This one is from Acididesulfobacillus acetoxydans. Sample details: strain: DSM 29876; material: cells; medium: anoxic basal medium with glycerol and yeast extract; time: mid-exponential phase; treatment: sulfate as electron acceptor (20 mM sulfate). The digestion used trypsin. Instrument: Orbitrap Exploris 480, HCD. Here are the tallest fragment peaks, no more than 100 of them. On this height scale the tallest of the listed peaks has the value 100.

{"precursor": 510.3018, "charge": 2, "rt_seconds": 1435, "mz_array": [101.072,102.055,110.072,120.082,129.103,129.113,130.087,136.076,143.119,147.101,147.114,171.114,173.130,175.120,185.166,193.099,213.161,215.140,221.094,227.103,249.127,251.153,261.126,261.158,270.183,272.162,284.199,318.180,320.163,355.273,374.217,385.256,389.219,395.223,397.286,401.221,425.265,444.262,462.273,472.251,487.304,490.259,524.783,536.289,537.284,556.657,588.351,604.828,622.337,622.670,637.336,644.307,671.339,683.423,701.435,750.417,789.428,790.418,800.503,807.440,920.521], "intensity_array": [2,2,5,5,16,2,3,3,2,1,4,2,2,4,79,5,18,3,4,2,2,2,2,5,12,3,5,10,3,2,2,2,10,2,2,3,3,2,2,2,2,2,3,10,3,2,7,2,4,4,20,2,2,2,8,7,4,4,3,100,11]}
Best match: VIGLTFAGNK
ID confidence: high
Modified residues: none
Monoisotopic mass: 1018.5811 Da
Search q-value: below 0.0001
Protein: Glutamine--fructose-6-phosphate aminotransferase [isomerizing] (glmS, A0A8S0VW29)
Location: 543-552
Species: Acididesulfobacillus acetoxydans
Neutral mass: 1018.589 Da
Peak labels: y(1) = 147.114; y(2) = 261.158; y(3) = 318.180; y(4) = 389.219; y(5) = 536.289; y(6) = 637.336; y(7) = 750.417; y(8) = 807.440; y(9) = 920.521; b(2) = 213.161; b(3) = 270.183; y(1)-H2O = 129.103; y(1)-NH3 = 130.087; y(8)-H2O = 789.428; y(8)-NH3 = 790.418; y(8)-H2O++ = 395.223; a(2) = 185.166; int(IG-CO) = 143.119; int(IG) = 171.114; int(LT) = 215.140; int(TF) = 249.127; int(GLT) = 272.162; int(IGL) = 284.199; int(TFA) = 320.163; immonium F = 120.082